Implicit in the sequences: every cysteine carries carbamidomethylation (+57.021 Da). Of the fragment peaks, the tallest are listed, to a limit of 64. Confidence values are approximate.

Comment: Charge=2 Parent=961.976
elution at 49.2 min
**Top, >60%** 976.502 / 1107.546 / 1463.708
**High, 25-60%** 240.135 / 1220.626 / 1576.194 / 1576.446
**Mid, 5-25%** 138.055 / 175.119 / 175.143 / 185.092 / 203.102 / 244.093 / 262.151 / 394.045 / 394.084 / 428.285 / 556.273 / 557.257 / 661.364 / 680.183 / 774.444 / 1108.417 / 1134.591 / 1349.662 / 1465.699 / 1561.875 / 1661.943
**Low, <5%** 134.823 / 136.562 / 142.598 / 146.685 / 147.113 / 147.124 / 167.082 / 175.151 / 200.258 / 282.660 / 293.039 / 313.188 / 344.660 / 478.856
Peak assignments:
  175.119 y1+ +R
  262.151 y2+ +S
  661.364 y6+
  774.444 y7+ +I
  976.502 y9+ +SD
  1107.546 y10+ +M
  1220.626 y11+ +L
  1349.662 y12+ +E
  1463.708 y13+ +N
  203.102 b2+ +TT
  185.092 b2-H2O+
  556.273 b5-H2O+
  557.257 b5-NH3+
  244.093 NE internal
Putative peptide: TTEKNELMSDIATNISR (very strong, 99%)
Modified residues: none
Elemental formula: C78H135N23O31S
Calculated mass: 1921.9415 Da
Explained intensity: 58%
Bonds covered: 10 of 16
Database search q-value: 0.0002
Protein match: Putative programmed cell death 6-interacting protein (A0A3Q0KIV9)
Observed mass: 1921.937 Da

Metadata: The sample was obtained from Schistosoma mansoni. Conditions of this sample: material: esophageal fragment; time: adult, 45 days after mouse infection. Proteins were digested with trypsin.